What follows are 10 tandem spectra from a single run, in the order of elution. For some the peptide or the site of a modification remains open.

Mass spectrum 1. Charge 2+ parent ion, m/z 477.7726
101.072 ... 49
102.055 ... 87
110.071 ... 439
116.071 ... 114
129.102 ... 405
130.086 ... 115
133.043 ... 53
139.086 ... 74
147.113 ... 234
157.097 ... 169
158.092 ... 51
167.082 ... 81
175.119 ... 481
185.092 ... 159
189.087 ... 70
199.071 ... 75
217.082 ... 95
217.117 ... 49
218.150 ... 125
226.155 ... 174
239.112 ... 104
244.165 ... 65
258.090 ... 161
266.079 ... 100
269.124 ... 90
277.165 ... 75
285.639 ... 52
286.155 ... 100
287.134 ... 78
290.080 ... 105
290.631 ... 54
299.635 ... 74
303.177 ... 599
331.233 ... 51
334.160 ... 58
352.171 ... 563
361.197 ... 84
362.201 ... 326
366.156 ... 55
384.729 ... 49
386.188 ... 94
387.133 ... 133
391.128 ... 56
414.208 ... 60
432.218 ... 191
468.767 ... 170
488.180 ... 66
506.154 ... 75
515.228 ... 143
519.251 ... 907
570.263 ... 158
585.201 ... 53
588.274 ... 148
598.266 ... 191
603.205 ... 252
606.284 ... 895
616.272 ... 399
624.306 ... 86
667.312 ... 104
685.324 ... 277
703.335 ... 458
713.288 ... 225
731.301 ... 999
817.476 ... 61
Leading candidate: HTSAQVIAK
Estimated confidence: fairly high
Mass error: +1.3 ppm; Measured neutral mass: 953.531 Da
Fragment matches: imm Q at 101.072 | imm H at 110.071 | y1-H2O at 129.102 | y1-NH3 at 130.086 | y1 at 147.113 | y2 at 218.150 | b2 at 239.112 | y3 at 331.233 | parent-H2O++ at 468.767 | b6 at 624.306 | y8 at 817.476

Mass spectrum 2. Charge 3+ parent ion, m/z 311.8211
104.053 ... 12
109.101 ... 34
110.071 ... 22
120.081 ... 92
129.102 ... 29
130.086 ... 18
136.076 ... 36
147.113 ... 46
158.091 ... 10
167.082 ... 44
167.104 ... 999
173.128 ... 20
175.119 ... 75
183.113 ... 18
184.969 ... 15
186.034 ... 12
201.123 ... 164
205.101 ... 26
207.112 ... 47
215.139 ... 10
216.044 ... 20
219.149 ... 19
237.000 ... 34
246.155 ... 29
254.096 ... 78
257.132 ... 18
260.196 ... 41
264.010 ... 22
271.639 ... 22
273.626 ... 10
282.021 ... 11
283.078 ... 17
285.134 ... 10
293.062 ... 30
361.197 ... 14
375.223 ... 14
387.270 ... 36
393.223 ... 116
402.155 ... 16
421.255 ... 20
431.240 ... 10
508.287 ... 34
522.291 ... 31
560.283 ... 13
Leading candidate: EMLEFHK
Estimated confidence: low
Alternatives: ITDNDDLK - very low
Measured neutral mass: 932.441 Da
Fragment matches (best match): imm M at 104.053 | imm H at 110.071 | imm F at 120.081 | y1-H2O at 129.102 | y1-NH3 at 130.086 | y1 at 147.113 | y4-H2O++ at 271.639 | y3 at 431.240 | y4 at 560.283

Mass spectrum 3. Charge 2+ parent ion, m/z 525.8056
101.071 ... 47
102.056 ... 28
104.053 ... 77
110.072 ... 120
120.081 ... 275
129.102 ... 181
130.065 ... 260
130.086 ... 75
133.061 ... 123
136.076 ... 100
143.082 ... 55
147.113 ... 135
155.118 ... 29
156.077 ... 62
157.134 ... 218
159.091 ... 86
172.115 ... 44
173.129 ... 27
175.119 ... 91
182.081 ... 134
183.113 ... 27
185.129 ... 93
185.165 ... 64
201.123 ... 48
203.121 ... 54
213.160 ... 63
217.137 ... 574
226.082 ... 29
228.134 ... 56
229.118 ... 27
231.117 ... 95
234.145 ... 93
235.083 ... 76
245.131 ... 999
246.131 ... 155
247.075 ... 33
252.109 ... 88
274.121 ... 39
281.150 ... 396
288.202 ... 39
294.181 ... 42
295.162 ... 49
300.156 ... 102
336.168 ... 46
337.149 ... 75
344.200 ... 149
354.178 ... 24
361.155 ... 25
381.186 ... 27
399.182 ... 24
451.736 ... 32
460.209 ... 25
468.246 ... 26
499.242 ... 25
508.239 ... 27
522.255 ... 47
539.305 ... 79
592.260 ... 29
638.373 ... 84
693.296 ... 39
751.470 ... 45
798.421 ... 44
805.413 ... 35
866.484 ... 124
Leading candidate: ALDIHNVLR
Estimated confidence: fairly high
Mass error: -1.5 ppm; Measured neutral mass: 1049.597 Da
Fragment matches: imm H at 110.072 | a2 at 157.134 | y1 at 175.119 | b2 at 185.129 | y2 at 288.202 | b3 at 300.156 | y5 at 638.373 | y7 at 866.484

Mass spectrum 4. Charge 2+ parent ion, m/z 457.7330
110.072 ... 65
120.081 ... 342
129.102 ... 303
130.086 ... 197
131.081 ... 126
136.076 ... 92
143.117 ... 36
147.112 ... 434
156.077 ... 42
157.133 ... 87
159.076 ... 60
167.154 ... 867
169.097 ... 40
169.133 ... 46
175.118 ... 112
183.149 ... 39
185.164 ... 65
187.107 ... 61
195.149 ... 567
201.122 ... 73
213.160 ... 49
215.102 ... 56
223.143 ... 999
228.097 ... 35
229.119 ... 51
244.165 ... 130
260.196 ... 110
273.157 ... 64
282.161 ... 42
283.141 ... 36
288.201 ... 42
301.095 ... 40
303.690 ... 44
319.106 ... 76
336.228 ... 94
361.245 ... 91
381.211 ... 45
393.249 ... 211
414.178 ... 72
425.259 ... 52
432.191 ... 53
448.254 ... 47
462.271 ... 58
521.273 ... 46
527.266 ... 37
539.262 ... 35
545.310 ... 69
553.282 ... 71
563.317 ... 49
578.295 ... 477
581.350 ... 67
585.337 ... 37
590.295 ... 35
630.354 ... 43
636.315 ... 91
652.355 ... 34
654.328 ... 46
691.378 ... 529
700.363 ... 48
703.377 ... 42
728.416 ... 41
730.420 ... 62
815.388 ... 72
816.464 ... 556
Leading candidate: VDATFSFK
Estimated confidence: medium
Measured neutral mass: 913.451 Da
Fragment matches: imm F at 120.081 | y1-H2O at 129.102 | y1-NH3 at 130.086 | y1 at 147.112 | a2 at 187.107 | b2 at 215.102 | y3 at 381.211 | y6 at 700.363 | y7 at 815.388

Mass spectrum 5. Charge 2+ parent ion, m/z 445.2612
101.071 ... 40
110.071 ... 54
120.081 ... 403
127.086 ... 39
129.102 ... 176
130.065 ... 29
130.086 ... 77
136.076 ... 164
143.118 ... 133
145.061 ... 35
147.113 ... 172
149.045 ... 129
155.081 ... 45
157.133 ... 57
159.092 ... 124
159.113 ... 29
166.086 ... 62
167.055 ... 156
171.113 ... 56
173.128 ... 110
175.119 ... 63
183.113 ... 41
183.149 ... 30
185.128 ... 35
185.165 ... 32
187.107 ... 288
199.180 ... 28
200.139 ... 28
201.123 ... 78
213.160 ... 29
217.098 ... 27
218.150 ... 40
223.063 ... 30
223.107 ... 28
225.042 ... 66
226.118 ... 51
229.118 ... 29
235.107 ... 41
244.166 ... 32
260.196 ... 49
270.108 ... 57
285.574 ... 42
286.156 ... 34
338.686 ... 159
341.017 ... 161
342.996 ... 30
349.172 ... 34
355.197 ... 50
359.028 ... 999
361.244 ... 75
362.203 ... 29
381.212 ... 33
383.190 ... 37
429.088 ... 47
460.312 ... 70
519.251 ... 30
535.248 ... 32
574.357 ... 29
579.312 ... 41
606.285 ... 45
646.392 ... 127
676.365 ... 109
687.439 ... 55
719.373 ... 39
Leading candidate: GSVWVTLK
Estimated confidence: fairly high
Mass error: +1.1 ppm; Measured neutral mass: 888.508 Da
Fragment matches: y1-H2O at 129.102 | y1-NH3 at 130.086 | b2 at 145.061 | y1 at 147.113 | imm W at 159.092 | b3-H2O at 226.118 | y2 at 260.196 | y3 at 361.244 | y4 at 460.312 | y5 at 646.392

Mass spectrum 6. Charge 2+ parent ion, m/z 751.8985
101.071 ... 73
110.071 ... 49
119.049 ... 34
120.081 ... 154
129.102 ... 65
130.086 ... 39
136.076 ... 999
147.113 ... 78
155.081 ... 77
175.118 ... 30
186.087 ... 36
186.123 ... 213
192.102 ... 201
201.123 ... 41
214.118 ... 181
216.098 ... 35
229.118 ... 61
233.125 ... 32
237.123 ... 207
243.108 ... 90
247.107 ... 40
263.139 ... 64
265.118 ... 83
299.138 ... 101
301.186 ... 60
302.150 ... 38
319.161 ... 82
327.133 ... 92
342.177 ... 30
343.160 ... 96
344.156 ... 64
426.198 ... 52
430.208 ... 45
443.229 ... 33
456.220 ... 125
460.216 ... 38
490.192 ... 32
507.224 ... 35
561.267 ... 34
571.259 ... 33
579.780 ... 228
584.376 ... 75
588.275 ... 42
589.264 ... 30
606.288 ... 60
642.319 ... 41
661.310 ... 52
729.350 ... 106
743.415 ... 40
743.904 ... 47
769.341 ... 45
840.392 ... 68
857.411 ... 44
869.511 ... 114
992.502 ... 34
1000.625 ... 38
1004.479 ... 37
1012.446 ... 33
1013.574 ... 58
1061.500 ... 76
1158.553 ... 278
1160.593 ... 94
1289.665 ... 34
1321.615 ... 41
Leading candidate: NVEFGSPSTPVQIK
Estimated confidence: fairly high
Mass error: +3.2 ppm; Measured neutral mass: 1501.782 Da
Fragment matches: imm Q at 101.071 | imm F at 120.081 | y1-H2O at 129.102 | y1-NH3 at 130.086 | y1 at 147.113 | a2 at 186.123 | b2 at 214.118 | b3 at 343.160 | y5 at 584.376 | y8 at 869.511 | y12 at 1289.665
Probable second peptide in the scan: YTGGQVYYYPGFQSSVHGDK/3 at m/z 751.68, with b2 at 265.118 | y3 at 319.161 | y4 at 456.220 | b6 at 606.288 | y6 at 642.319 | y7 at 729.350 | y8 at 857.411 | y9 at 1004.479 | y10 at 1061.500 | y11 at 1158.553 | y12 at 1321.615

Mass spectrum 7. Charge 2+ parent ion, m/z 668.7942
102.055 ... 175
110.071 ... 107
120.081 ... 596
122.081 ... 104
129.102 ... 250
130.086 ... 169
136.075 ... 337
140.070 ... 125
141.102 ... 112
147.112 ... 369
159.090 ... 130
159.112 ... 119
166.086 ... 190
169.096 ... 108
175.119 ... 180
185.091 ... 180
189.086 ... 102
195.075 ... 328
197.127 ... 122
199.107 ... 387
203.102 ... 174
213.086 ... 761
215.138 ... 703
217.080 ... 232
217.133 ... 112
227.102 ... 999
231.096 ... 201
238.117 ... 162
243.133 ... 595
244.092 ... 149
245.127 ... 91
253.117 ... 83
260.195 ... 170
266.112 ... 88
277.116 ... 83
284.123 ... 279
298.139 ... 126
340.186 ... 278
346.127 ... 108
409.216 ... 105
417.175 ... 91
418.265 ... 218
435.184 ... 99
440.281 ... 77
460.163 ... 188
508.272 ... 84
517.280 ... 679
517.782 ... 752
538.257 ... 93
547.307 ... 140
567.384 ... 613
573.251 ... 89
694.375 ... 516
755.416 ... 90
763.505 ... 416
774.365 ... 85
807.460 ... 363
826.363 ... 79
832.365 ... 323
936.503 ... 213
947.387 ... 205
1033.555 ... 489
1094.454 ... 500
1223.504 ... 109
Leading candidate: IEFDYMEYAR
Estimated confidence: high
Mass error: -5.0 ppm; Measured neutral mass: 1335.574 Da
Fragment matches: imm E at 102.055 | imm F at 120.081 | imm Y at 136.075 | y1 at 175.119 | a2 at 215.138 | b2 at 243.133 | y3 at 409.216 | y4 at 538.257 | y6 at 832.365 | y7 at 947.387 | y8 at 1094.454 | y9 at 1223.504

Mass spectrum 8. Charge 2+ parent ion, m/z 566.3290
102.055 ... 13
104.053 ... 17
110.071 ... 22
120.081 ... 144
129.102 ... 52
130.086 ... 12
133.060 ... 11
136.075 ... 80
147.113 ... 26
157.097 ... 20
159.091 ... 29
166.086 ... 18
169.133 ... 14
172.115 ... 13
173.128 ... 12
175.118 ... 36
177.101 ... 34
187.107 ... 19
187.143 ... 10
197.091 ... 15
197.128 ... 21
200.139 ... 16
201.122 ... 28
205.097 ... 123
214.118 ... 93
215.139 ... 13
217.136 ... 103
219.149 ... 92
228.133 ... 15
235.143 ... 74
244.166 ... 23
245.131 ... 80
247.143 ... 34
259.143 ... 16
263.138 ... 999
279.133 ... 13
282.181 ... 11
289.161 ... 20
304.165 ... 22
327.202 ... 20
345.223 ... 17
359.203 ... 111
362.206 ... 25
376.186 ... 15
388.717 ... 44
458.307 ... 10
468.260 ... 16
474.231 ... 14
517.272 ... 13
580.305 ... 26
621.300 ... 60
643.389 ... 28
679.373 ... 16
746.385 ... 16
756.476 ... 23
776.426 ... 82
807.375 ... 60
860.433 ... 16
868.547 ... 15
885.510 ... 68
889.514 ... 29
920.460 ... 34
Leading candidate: FVELNAIGLR
Estimated confidence: fairly high
Mass error: -1.2 ppm; Measured neutral mass: 1130.643 Da
Fragment matches: imm E at 102.055 | imm F at 120.081 | y1 at 175.118 | a2 at 219.149 | b2 at 247.143 | y3 at 345.223 | b3 at 376.186 | y4 at 458.307 | y6 at 643.389 | y7 at 756.476 | y8 at 885.510

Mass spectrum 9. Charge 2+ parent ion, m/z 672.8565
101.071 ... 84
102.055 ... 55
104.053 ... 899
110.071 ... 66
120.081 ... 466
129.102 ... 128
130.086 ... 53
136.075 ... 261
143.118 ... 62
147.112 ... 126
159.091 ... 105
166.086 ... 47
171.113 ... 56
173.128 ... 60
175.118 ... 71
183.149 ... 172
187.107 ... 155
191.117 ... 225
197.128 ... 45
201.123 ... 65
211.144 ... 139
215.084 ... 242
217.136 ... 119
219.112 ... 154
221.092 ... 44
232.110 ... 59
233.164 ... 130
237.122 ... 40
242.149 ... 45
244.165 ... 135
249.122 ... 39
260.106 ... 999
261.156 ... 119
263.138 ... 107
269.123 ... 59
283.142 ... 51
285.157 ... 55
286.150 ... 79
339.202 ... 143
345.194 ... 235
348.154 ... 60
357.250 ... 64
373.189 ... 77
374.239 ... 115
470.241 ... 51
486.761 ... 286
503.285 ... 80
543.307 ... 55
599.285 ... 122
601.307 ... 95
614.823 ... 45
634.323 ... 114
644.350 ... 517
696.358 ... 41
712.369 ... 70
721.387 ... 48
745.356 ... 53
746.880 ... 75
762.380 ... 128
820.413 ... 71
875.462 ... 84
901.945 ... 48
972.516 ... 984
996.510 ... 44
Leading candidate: AGMIPLQMELGGK
Estimated confidence: high
Mass error: +3.2 ppm; Measured neutral mass: 1343.698 Da
Fragment matches: a2 at 101.071 | imm E at 102.055 | imm M at 104.053 | y1-H2O at 129.102 | y1-NH3 at 130.086 | internal LG-CO at 143.118 | y1 at 147.112 | internal LG at 171.113 | internal IP-CO at 183.149 | y2-NH3 at 187.107 | internal IP at 211.144 | a3 at 232.110 | internal LQ at 242.149 | b3 at 260.106 | y3 at 261.156 | internal PLQ at 339.202 | a4 at 345.194 | b4 at 373.189 | y4 at 374.239 | b5 at 470.241 | y9++ at 486.761 | y5 at 503.285 | y10++ at 543.307 | internal PLQME at 599.285 | y6 at 634.323 | internal PLQMEL at 712.369 | y7-NH3 at 745.356 | y7 at 762.380 | y8 at 875.462 | y9 at 972.516

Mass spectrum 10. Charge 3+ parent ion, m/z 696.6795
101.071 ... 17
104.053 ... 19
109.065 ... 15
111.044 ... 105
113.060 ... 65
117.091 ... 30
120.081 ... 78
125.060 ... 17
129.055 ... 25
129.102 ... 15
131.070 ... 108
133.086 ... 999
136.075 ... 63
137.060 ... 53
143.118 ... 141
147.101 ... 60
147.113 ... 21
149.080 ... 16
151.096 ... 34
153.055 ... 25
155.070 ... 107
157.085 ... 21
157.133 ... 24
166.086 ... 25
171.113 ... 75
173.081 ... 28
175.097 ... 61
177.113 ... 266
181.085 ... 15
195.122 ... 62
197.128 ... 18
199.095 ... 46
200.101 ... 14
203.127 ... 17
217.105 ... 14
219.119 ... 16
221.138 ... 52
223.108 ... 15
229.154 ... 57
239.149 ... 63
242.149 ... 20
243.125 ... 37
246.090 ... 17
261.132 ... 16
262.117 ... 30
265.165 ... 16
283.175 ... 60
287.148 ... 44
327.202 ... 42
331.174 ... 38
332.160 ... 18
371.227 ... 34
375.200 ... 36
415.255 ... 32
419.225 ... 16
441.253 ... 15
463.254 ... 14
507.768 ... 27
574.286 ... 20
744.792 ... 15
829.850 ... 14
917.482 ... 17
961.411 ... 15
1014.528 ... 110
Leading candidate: MNSVESAQNIPSFLEFFK
Estimated confidence: fairly high
Mass error: +6.4 ppm; Measured neutral mass: 2087.017 Da
Fragment matches: imm Q at 101.071 | imm M at 104.053 | imm F at 120.081 | y1-H2O at 129.102 | y1 at 147.113 | b2 at 246.090 | y3 at 441.253 | y8++ at 507.768 | y7 at 917.482 | b9 at 961.411 | y8 at 1014.528

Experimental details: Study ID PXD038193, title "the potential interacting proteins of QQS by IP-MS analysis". Sample organism: Arabidopsis thaliana. Experimental condition: material: anthers; time: flower stage 12-15; genotype: wild type; extract: anti-FLAG immunoprecipitation. The protease used was trypsin. Peptides were fragmented with HCD and the spectra were recorded on LTQ.